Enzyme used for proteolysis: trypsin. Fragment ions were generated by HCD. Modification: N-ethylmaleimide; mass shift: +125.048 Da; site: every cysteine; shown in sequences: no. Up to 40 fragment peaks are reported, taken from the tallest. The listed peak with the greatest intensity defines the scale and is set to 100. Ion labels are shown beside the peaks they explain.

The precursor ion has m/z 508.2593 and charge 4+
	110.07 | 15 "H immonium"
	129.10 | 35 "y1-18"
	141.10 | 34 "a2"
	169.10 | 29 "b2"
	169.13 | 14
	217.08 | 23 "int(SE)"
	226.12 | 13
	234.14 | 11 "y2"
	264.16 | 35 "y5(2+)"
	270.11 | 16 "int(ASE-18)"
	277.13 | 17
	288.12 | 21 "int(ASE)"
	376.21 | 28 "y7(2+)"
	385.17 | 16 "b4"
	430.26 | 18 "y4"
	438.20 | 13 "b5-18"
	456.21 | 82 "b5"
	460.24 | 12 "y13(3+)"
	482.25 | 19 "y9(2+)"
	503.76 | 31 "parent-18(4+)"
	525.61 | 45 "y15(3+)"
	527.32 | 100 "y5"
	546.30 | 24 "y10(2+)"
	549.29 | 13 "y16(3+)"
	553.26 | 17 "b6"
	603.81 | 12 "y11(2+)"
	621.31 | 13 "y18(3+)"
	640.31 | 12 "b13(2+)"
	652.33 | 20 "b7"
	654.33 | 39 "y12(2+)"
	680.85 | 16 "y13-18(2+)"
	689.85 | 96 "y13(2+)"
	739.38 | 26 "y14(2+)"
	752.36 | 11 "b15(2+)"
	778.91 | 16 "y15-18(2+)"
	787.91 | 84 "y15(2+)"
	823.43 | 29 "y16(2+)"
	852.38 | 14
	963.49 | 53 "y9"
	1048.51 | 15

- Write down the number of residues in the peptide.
  Residue count: 20.

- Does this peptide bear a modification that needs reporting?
  Nope.

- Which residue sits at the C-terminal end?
  K, that is, lysine.

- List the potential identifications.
  PASEAPVATDKPDSHPPVSK (confident, 99%)

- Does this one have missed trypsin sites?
  No missed cleavages.